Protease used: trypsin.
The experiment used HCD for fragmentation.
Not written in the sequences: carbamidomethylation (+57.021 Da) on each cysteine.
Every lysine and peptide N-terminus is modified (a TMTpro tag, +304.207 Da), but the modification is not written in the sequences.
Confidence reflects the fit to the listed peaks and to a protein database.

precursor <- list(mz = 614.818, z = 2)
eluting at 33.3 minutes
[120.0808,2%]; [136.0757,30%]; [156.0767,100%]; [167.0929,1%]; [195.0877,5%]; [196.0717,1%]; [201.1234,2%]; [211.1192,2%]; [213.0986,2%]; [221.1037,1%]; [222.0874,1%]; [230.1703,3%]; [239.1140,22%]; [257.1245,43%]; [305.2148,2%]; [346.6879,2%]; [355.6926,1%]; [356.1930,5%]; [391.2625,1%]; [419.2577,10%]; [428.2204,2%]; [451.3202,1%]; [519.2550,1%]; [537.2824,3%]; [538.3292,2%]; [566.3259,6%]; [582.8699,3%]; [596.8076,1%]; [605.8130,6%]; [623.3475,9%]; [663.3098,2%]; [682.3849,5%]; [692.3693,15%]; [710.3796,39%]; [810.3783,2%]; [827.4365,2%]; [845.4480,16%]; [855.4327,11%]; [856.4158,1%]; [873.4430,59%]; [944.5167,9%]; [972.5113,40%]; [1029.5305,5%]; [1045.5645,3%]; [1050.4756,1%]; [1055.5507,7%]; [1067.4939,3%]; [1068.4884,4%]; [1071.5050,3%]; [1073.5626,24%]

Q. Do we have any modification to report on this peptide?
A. Negative.

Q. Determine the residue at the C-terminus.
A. The residue is histidine (H).

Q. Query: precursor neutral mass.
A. 1227.621 Da, the result of (m/z minus 1.00728) times 2.

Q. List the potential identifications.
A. NFGSYVTH - 99%

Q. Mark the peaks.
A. imm(F) (120.0808), imm(Y) (136.0757), y1+ (156.0767), internal VT (201.1234), y2-H2O+ (239.1140), y2+ (257.1245), cleaved tag (305.2148), y3+ (356.1930), a1+ (391.2625), b1+ (419.2577), y4+ (519.2550), a2+ (538.3292), b2+ (566.3259), parent-H2O++ (605.8130), b3+ (623.3475), y6+ (663.3098), a4+ (682.3849), b4-H2O+ (692.3693), b4+ (710.3796), y7+ (810.3783), a5+ (845.4480), b5-H2O+ (855.4327), b5-NH3+ (856.4158), b5+ (873.4430), a6+ (944.5167), b6+ (972.5113), a7+ (1045.5645), b7-H2O+ (1055.5507), b7+ (1073.5626)

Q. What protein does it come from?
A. Dynein light chain 1, cytoplasmic (Dynll1, P63168), residues 61 to 68; number of other genes with the same peptide: 1.